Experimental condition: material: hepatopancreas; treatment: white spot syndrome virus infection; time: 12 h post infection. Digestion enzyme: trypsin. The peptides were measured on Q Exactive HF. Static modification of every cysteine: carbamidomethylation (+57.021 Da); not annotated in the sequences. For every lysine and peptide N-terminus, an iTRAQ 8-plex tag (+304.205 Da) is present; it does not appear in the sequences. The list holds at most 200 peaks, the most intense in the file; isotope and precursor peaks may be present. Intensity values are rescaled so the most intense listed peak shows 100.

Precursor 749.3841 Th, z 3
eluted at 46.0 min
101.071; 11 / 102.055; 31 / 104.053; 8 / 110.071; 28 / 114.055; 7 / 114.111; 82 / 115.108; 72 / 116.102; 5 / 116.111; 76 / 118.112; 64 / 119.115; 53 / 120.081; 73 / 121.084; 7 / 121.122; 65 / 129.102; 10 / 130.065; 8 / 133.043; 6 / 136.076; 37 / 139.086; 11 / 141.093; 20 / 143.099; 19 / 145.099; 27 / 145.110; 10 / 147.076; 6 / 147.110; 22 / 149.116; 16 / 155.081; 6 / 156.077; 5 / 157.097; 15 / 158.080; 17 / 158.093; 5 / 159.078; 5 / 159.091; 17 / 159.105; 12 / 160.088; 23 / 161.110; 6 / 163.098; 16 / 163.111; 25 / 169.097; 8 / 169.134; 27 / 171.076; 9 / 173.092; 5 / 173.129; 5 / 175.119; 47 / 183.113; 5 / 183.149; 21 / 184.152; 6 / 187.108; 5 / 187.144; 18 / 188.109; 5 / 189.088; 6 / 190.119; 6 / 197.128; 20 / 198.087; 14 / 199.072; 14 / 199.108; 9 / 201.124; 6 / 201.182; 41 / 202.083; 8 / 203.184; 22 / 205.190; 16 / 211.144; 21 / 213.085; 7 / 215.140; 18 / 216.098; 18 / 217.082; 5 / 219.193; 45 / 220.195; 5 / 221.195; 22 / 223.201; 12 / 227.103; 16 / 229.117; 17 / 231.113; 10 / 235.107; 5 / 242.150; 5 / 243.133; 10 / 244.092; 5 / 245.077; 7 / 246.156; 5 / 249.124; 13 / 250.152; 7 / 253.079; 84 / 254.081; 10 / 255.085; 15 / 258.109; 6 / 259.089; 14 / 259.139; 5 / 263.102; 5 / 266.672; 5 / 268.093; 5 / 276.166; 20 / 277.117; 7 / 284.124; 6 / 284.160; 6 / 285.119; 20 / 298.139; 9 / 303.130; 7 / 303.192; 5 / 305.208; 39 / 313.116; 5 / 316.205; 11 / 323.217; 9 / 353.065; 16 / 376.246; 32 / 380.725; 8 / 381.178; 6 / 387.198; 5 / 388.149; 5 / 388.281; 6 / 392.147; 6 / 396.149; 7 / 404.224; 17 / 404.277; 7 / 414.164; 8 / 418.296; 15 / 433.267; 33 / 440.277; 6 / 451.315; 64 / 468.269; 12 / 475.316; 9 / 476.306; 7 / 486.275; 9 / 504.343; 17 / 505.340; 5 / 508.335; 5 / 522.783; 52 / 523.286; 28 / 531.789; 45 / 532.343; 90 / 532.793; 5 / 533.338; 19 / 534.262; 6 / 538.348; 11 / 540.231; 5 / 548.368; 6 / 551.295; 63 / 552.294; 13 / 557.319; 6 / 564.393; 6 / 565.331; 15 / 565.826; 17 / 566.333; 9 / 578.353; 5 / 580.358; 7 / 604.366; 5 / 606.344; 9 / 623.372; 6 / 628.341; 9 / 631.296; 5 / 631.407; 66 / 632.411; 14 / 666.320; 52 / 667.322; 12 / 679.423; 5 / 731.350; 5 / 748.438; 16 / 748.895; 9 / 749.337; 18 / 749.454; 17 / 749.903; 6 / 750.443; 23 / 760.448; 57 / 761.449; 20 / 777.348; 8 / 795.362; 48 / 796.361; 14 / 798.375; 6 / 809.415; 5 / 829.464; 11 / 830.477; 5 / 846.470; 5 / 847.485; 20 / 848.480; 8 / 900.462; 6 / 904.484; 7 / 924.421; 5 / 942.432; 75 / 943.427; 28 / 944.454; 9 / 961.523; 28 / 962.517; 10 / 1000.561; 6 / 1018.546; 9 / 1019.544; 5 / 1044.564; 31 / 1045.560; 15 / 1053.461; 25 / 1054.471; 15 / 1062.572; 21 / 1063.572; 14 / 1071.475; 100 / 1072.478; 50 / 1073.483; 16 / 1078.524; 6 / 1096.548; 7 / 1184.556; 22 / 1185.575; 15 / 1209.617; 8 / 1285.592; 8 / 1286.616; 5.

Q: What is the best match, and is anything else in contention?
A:
- AGVVESNTIEFEDFQTR	near certain, 99%

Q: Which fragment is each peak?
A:
Q immonium	101.071
E immonium	102.055
reporter	114.111
reporter	115.108
reporter	116.102
reporter	116.111
reporter	118.112
reporter	119.115
reporter	121.122
y1-NH3	158.093
y1	175.119
y2-NH3	259.139
y2	276.166
SNT-H2O internal	285.119
SNT internal	303.130
b1	376.246
y3-NH3	387.198
FED internal	392.147
y3	404.224
b2	433.267
a3	504.343
b3	532.343
y4-NH3	534.262
y4	551.295
y4 M+1	552.294
b4	631.407
b4 M+1	632.411
y5	666.320
y5 M+1	667.322
b5	760.448
b5 M+1	761.449
y6-H2O	777.348
y6	795.362
y6 M+1	796.361
b6-H2O	829.464
b6	847.485
y7-H2O	924.421
y7	942.432
b7	961.523
b8-H2O	1044.564
b8-H2O M+1	1045.560
y8-H2O	1053.461
y8-H2O M+1	1054.471
b8	1062.572
b8 M+1	1063.572
y8	1071.475
y8 M+1	1072.478
y8 M+2	1073.483
y9	1184.556
y10	1285.592

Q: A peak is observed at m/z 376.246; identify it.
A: m/z 376.246 is b1: the first residue (A), charge 1+.